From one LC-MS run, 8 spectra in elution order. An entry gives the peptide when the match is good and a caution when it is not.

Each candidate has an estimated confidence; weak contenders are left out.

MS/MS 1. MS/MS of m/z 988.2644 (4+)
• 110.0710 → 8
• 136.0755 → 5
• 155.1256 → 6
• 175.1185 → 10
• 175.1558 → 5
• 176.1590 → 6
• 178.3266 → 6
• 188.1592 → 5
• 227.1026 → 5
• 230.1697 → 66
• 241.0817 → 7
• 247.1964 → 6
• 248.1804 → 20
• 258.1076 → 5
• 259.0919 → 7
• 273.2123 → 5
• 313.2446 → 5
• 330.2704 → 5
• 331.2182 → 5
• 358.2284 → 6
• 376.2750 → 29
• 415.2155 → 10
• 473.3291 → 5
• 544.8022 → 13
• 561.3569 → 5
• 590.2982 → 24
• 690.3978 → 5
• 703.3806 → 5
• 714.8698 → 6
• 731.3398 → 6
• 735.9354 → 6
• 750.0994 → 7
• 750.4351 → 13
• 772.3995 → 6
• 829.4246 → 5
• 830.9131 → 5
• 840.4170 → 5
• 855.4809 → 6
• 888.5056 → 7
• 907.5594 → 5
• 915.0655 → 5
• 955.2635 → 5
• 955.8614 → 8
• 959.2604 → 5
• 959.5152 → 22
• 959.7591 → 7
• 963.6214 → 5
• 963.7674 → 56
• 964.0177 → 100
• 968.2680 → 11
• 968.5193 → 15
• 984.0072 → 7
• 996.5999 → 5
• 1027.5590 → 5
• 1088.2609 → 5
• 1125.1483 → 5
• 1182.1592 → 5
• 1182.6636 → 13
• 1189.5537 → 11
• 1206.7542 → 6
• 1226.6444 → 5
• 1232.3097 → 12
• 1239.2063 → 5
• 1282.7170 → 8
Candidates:
- (+229.16)-TGSN(+0.98)IS(+79.97)GASSDVSLDEQYK(+229.16)HQLEETK(+229.16)K(+229.16) as its M+1 isotope	strong, 85%
Chemical formula: C155[13C]16H279N38[15N]4O61P
Calculated monoisotopic mass: 3948.0177 Da
Residues whose order the peaks leave open: G2-N4, S6-L14, E16-K19, H20-E23, E24-K26
Assigned peaks: 230.17 [intact tag], 376.28 [y1+], 590.30 [b4+], 750.44 [y12+++ 13C], 1182.66 [y13++ 13C], 1189.55 [b11-H3PO4+], 110.07 [H immonium], 750.10 [y12+++], 772.40 [b6-H3PO4+], 735.94 [y8++], 331.22 [b1+], 1182.16 [y13++], 703.38 [b5+], 829.42 [b7-H3PO4+], 963.62 [y4+], 136.08 [Y immonium]

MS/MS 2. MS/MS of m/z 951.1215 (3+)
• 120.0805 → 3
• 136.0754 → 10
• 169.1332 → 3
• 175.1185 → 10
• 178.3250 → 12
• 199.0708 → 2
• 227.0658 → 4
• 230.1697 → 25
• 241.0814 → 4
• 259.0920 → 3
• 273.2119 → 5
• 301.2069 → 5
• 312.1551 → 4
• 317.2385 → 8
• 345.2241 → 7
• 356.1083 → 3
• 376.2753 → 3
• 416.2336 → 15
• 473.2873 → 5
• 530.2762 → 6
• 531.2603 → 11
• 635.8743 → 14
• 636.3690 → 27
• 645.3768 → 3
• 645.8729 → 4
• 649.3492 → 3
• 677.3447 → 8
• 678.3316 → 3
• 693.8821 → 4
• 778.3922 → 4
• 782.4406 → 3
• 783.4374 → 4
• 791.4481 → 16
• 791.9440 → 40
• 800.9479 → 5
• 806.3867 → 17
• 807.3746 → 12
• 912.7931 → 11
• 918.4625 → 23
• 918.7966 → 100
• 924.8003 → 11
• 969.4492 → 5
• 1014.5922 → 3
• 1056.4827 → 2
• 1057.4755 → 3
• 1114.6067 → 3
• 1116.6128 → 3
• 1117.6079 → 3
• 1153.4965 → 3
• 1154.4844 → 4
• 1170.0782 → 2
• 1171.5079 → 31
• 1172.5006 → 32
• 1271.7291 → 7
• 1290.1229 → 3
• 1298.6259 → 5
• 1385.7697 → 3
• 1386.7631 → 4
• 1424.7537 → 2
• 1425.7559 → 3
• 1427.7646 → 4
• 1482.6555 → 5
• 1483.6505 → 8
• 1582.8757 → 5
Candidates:
- (+229.16)-ADNFEYSDPVDGS(+79.97)ISK(+229.16)N(+0.98)QGLR	moderate, 75%
- (+229.16)-ADNFEYSDPVDGS(+79.97)ISK(+229.16)NQ(+0.98)GLR	very weak, 15%
Assigned peaks (best match): 791.94 [y13-H3PO4++], 1171.51 [b8+], 636.37 [y10-H3PO4++], 230.17 [intact tag], 918.46 [p-H3PO4+++], 806.39 [b5+], 416.23 [b2+], 136.08 [Y immonium], 175.12 [y1+], 1483.65 [b11+ 13C], 677.34 [b4+], 345.22 [y3+], 1271.73 [y10-H3PO4+], 530.28 [b3+], 301.21 [b1+], 1482.66 [b11+], 1582.88 [y13-H3PO4+], 969.45 [b6+], 473.29 [y4+], 273.21 [a1+], 1154.48 [b8-NH3+], 778.39 [a5+], 312.16 [int. DPV], 1386.76 [y11-H3PO4+], 693.88 [y11-H3PO4++], 120.08 [F immonium], 649.35 [a4+], 1153.50 [b8-H2O+], 1014.59 [y7-H2O+], 1056.48 [b7+]

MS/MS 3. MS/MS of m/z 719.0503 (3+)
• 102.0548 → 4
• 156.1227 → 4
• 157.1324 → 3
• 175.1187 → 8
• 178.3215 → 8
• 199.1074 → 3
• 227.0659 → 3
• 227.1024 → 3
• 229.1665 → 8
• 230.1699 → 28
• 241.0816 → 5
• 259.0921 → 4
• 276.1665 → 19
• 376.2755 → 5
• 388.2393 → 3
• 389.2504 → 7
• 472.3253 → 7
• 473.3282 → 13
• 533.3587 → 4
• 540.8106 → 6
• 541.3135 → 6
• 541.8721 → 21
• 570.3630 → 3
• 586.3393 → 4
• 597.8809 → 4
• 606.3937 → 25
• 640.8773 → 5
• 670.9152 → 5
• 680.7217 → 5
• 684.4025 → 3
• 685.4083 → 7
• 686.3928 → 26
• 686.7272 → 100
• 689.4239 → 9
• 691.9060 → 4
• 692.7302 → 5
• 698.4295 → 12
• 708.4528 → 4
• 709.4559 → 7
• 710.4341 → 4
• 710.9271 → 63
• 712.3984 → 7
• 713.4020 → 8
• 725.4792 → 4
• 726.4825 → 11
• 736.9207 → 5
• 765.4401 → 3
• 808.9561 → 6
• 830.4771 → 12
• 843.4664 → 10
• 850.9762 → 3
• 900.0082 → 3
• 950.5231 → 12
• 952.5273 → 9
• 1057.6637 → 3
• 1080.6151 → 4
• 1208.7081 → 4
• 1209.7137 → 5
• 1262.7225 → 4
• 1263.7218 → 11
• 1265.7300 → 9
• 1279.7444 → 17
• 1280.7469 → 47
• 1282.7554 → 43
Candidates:
- (+229.16)-SAPSIPK(+229.16)ENFSC(+45.99)LTR as its M+1 isotope	strong, 90%
Chemical formula: C88[13C]8H158N22[15N]2O27S2
Calculated monoisotopic mass: 2153.1379 Da
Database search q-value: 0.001
Residues whose order the peaks leave open: S1-A2, P3-I5, P6-K7, E8-N9
Assigned peaks: 230.17 [intact tag], 276.17 [y2+], 175.12 [y1+], 389.25 [y3+], 685.41 [b5+], 808.96 [b11++], 691.91 [b9++], 102.05 [E immonium], 570.36 [b7++], 388.24 [b2+], 765.44 [b10++]

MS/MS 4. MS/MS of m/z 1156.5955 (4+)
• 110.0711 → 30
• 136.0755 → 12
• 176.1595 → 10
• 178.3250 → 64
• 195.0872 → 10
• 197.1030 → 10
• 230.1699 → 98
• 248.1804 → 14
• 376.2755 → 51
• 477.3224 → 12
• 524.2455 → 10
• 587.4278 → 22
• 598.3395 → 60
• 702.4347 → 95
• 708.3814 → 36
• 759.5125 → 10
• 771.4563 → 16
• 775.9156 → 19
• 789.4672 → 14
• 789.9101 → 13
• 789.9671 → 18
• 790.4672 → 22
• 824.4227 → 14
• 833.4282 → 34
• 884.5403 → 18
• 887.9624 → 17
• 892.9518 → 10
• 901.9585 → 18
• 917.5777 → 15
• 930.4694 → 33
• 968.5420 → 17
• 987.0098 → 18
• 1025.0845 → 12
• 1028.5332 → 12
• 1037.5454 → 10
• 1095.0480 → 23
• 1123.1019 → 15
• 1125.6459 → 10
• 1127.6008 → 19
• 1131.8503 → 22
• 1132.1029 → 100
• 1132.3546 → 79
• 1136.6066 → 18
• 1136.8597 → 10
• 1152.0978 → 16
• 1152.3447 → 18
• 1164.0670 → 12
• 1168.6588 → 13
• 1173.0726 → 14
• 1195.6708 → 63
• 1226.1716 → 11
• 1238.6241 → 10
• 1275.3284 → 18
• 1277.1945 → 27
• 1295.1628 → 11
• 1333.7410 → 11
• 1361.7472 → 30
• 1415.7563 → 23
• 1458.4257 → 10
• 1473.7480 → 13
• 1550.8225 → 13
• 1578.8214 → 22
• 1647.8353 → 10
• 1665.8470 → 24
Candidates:
- (+229.16)-K(+229.16)TASAYDYGYSHGLTDSSLLLEDYSSK(+229.16)LS(+79.97)PQTK(+229.16) as its M+1 isotope	moderate, 80%
- (+229.16)-K(+229.16)TASAYDYGYSHGLTDSSLLLEDYSS(+79.97)K(+229.16)LSPQTK(+229.16) as its M+1 isotope	very weak, 10%
- (+229.16)-K(+229.16)TASAYDYGYSHGLTDSSLLLEDYS(+79.97)SK(+229.16)LSPQTK(+229.16) as its M+1 isotope	very weak, 5%
Positional isomers that this scan does not fully resolve.
Assigned peaks (best match): 1132.10 [p-H3PO4++++ 13C], 230.17 [intact tag], 702.43 [y4+], 1132.35 [p-H3PO4++++ 13C2], 1195.67 [b7+], 598.34 [b7++], 376.28 [y1+], 708.38 [b9++], 833.43 [b11++], 930.47 [b13++], 1361.75 [y21-H3PO4++], 110.07 [H immonium], 1665.85 [b11+], 1095.05 [b16++], 1415.76 [b9+], 790.47 [y10-H3PO4++ 13C], 1578.82 [b10+], 587.43 [b1+], 1131.85 [p-H3PO4++++], 789.97 [y10-H3PO4++], 884.54 [y6-H3PO4+], 901.96 [b12++], 987.01 [b14++], 1152.34 [p-NH3++++ 13C], 887.96 [y11-NH3++], 968.54 [y13-H3PO4++], 1152.10 [p-NH3++++], 771.46 [y5-H3PO4+], 917.58 [b5+], 1173.07 [b18-H2O++], 824.42 [b11-H2O++], 1473.75 [b23++], 1168.66 [y17-H3PO4++], 1550.82 [a10+], 789.91 [b10++], 136.08 [Y immonium], 477.32 [y2+], 1028.53 [b15-H2O++], 1025.08 [y14-H3PO4++], 1295.16 [b20++], 1226.17 [y18-H3PO4++], 195.09 [int. HG], 1647.84 [b11-H2O+], 759.51 [b3+], 1238.62 [b19++], 892.95 [b12-H2O++]

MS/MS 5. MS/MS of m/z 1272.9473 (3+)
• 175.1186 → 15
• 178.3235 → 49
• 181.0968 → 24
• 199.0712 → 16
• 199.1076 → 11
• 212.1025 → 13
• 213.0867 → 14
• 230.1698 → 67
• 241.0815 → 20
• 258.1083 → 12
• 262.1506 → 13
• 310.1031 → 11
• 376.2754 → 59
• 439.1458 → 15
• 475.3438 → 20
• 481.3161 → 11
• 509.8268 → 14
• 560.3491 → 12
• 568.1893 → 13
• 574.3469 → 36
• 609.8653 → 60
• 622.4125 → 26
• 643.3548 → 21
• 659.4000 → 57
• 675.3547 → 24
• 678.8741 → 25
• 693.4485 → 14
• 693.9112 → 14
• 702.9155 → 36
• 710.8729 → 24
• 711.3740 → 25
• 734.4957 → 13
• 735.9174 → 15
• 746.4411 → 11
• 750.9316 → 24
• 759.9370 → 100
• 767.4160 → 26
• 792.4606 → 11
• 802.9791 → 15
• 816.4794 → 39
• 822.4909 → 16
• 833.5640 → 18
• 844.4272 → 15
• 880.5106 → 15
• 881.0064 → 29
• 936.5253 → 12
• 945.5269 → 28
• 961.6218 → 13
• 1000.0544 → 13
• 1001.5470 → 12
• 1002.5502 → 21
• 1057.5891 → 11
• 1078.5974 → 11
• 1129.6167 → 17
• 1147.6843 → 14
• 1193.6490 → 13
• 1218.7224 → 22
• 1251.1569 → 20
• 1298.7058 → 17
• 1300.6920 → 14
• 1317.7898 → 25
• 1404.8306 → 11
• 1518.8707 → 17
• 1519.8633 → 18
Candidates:
- (+229.16)-FK(+229.16)VQGEAVSNIQENTQT(+79.97)PTVQEESEEEEV	weak, 45%
- (+229.16)-FK(+229.16)VQGEAVSNIQENTQTPTVQEES(+79.97)EEEEV	very weak, 25%
- (+229.16)-FK(+229.16)VQGEAVSNIQENTQTPT(+79.97)VQEESEEEEV	very weak, 10%
- (+229.16)-FK(+229.16)VQGEAVSNIQENT(+79.97)QTPTVQEESEEEEV	very weak, 10%
Positional isomers that this scan does not fully resolve.
Assigned peaks (best match): 759.94 [b10++], 230.17 [intact tag], 609.87 [b7++], 659.40 [b8++], 816.48 [b11++], 574.35 [b6++], 702.92 [b9++], 881.01 [b12++ 13C], 1317.79 [b8+], 750.93 [b10-H2O++], 1218.72 [b7+], 1519.86 [b10+ 13C], 833.56 [b3+], 1518.87 [b10+], 880.51 [b12++], 693.91 [b9-H2O++], 1147.68 [b6+], 509.83 [b5++], 961.62 [b4+], 734.50 [b2+], 258.11 [int. GEA], 481.32 [b4++], 1404.83 [b9+]

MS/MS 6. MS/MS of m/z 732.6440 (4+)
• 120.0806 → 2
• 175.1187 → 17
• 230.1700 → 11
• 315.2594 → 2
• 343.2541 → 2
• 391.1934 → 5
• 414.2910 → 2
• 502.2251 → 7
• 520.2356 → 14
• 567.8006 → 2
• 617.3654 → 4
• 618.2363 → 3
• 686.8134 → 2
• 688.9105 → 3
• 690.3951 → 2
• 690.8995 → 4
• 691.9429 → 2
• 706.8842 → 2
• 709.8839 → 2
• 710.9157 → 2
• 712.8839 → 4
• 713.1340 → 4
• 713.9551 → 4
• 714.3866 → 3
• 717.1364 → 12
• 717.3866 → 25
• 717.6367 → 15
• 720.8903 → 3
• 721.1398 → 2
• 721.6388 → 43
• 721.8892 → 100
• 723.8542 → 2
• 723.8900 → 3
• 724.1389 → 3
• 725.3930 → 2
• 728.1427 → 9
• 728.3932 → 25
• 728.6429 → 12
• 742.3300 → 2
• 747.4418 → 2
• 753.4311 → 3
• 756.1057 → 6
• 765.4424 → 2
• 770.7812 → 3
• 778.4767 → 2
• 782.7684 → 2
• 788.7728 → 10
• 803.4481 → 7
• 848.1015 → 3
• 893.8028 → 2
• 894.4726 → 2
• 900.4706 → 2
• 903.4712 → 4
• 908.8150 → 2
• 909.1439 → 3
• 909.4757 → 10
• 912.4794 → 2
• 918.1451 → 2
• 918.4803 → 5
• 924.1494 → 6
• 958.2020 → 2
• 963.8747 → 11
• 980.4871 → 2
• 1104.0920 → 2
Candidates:
- (+229.16)-LATALQK(+229.16)LEEAEK(+229.16)AADESER, carrying a calcium ion in place of two protons (+37.947 Da) at an undetermined site	weak, 40%
Assigned peaks: 728.39 [p-NH3++++], 175.12 [y1+], 520.24 [y4+], 728.64 [p-NH3++++ 13C], 230.17 [intact tag], 728.14 [p-H2O++++], 803.45 [b16+++], 502.23 [y4-H2O+], 918.48 [b19+++], 391.19 [y3+], 713.96 [b9++], 618.24 [y5-NH3+], 742.33 [y11-H2O++], 343.25 [b1+], 778.48 [b10++], 414.29 [b2+], 567.80 [y8++], 315.26 [a1+], 686.81 [y10++]

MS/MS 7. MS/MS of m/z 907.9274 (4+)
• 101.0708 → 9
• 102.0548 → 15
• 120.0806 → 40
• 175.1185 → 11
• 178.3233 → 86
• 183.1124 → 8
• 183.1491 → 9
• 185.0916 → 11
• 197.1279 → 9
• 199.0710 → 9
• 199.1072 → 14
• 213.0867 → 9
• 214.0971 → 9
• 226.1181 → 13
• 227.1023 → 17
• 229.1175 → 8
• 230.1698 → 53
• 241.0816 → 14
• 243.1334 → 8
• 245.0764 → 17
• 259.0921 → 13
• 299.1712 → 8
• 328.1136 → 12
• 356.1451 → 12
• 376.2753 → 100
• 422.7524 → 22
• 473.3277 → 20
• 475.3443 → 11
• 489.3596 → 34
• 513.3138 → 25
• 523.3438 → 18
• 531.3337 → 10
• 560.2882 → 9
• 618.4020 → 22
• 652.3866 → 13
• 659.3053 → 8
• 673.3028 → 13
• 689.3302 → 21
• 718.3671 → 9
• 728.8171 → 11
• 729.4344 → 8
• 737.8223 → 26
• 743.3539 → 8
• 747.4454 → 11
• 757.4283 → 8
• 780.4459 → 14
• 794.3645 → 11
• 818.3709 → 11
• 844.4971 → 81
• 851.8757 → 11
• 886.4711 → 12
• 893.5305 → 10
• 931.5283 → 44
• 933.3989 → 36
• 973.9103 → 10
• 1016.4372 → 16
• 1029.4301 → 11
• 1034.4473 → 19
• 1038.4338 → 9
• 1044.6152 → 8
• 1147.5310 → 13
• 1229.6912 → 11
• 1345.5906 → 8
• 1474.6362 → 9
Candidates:
- (+229.16)-NSEQ(+0.98)EDTLS(+79.97)EELDEDELLANLSPEELK(+229.16)	moderate, 70%
- (+229.16)-N(+0.98)SEQEDTLS(+79.97)EELDEDELLANLSPEELK(+229.16)	very weak, 20%
Assigned peaks (best match): 376.28 [y1+], 844.50 [y5+], 230.17 [intact tag], 931.53 [y6+], 933.40 [b6+], 489.36 [y2+], 422.75 [y5++], 618.40 [y3+], 689.33 [b4+], 1034.45 [b7+], 227.10 [int. PE], 245.08 [int. ED], 1016.44 [b7-H2O+], 102.05 [E immonium], 199.11 [int. PE-CO], 241.08 [int. EQ(+0.98)-H2O], 259.09 [int. EQ(+0.98)], 1147.53 [b8+], 356.15 [int. PEE], 185.09 [int. SP], 747.45 [y4+], 1229.69 [y9+], 818.37 [b5+], 560.29 [b3+], 1474.64 [b11-H3PO4+], 1044.62 [y7+], 243.13 [int. EL], 299.17 [int. LAN], 1345.59 [b10-H3PO4+], 729.43 [y4-H2O+], 229.12 [int. LD]

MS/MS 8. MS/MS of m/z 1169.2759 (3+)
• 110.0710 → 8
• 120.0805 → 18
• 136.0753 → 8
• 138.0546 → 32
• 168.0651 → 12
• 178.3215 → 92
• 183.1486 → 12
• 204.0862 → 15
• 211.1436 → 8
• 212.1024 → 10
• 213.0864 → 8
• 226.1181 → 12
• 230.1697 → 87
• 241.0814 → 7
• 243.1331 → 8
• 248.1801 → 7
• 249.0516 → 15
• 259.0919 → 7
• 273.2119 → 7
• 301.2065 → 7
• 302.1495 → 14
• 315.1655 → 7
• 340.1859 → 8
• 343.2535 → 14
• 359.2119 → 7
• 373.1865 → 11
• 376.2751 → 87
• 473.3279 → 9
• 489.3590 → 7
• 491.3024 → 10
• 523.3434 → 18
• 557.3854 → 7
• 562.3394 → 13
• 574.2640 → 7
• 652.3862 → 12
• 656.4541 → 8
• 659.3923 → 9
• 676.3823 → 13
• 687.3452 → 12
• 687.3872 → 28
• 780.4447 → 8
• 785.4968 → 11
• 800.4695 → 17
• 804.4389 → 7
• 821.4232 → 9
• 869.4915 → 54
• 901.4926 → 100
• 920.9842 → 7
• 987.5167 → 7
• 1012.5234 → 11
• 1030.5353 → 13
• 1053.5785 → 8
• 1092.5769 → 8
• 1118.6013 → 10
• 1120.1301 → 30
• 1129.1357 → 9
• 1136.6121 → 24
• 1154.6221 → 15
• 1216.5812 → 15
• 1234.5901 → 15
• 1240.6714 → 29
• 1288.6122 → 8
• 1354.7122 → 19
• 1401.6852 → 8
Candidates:
- (+229.16)-ETGGLLS(+79.97)PSTPFGASNLLVNPLEPQNADK(+229.16) as its M+1 isotope	strong, 95%
Chemical formula: C146[13C]8H249N36[15N]2O52P
Calculated monoisotopic mass: 3503.7955 Da
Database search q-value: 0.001
Residues whose order the peaks leave open: T2-L5, S7-V19, P21-L22
Assigned peaks: 901.49 [y6+], 230.17 [intact tag], 376.28 [y1+], 869.49 [b7-H3PO4+], 1240.67 [y9+], 687.39 [b5+], 1354.71 [y10+], 120.08 [F immonium], 800.47 [b6+], 1234.59 [b10-H2O+], 1154.62 [b10-H3PO4+], 302.15 [int. PFG], 562.34 [y3+], 1030.54 [y7+], 676.38 [y4+], 226.12 [int. PQ], 183.15 [int. PL-CO], 373.19 [int. PFGA], 1012.52 [y7-H2O+], 1118.60 [y19-NH3++], 212.10 [int. NP], 491.30 [y2+], 659.39 [a5+], 1053.58 [b9-H3PO4+], 340.19 [int. PLE], 211.14 [int. PL], 243.13 [int. LE], 804.44 [y5+], 315.17 [int. SNL], 359.21 [b1+], 574.26 [int. PFGASN]

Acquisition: Taxonomy: Mus musculus. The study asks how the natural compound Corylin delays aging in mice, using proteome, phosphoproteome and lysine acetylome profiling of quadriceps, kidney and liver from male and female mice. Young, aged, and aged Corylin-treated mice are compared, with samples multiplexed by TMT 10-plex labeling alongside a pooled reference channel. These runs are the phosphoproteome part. Conditions of this sample: strain: C57BL/6J; material: quadriceps muscle; extract: TiO2 phosphopeptide enrichment (acetyl-lysine flow-through); sex: female; mixed groups: young, aged, aged + Corylin, pooled reference. Enzyme used for proteolysis: trypsin. Run on Orbitrap Fusion Lumos.